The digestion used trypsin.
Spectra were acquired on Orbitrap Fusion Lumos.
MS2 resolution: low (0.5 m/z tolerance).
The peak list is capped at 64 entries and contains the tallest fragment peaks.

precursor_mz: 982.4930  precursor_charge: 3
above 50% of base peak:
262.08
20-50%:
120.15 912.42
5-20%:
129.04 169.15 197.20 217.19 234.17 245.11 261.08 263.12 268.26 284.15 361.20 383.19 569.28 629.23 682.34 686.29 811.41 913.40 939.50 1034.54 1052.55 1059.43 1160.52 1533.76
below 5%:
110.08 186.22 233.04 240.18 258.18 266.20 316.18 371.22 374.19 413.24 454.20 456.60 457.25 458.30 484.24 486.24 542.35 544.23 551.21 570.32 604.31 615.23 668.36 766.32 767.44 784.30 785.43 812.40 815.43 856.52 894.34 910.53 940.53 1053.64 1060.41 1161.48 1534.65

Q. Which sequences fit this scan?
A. FNVPVADADLEKLPYITFPEGSEEHK
Posterior probability: 99%

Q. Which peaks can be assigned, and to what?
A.
110.08,H immonium
120.15,F immonium
129.04,y1-H2O
234.17,a2
245.11,b2-NH3
262.08,b2
266.20,y2-H2O
284.15,y2
361.20,b3
413.24,y3
542.35,y4
629.23,y5
668.36,y6-H2O
686.29,y6
894.34,y8-H2O
912.42,y8
913.40,y8 iso1
1059.43,y9
1060.41,y9 iso1
1160.52,y10
1161.48,y10 iso1
1533.76,y13
1534.65,y13 iso1

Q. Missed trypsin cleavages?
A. Yes, 1: after K12.

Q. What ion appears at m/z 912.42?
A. At m/z 912.42 the ion is y8, which denotes the last 8 residues (PEGSEEHK), charge 1+.